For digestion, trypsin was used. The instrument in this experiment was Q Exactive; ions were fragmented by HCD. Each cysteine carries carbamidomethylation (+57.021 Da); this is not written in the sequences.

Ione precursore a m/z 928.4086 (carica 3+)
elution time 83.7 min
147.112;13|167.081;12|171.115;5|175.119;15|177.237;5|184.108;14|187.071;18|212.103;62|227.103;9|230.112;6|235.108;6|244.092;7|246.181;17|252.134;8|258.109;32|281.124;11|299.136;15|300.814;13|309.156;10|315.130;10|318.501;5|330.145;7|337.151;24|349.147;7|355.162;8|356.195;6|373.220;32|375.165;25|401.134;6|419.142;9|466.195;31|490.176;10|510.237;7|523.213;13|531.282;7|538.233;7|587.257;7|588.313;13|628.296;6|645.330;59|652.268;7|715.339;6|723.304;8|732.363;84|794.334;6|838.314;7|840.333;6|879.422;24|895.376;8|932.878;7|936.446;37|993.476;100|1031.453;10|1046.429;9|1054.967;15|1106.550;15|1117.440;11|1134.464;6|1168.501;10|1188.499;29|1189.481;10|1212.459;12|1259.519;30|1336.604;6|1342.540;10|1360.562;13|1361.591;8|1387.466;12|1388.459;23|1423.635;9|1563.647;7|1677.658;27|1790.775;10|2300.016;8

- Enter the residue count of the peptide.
  It contains 30 residues.

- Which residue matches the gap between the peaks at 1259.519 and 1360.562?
  A difference of 101.043 is observed; it matches threonine (T), residue mass 101.048.

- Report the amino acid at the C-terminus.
  R (arginine).

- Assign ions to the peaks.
  175.119 = y1, 373.220 = y3, 531.282 = y5, 588.313 = y6, 645.330 = y7, 732.363 = y8, 879.422 = y9, 936.446 = y10, 993.476 = y11, 1106.550 = y12, 1336.604 = y14, 1423.635 = y15, 337.151 = b4, 466.195 = b5, 523.213 = b6, 652.268 = b7, 838.314 = b9, 1046.429 = b11, 1117.440 = b12, 1188.499 = b13, 1259.519 = b14, 1360.562 = b15, 1677.658 = b18, 1790.775 = b19, 356.195 = y3-NH3, 628.296 = y7-NH3, 715.339 = y8-NH3, 2300.016 = y25-H2O, 1342.540 = b15-H2O, 252.134 = a3, 309.156 = a4, 187.071 = internal GE, 235.108 = internal FS, 244.092 = internal GEG, 258.109 = internal AGE, 315.130 = internal AGEG, 349.147 = internal GGFS, 355.162 = internal PAGE, 419.142 = internal TSDD

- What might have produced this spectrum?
  (pyro)-QPAGEGEGEAHAAATSDDLGGFSGGGTPTR
Conf.: confident, 99%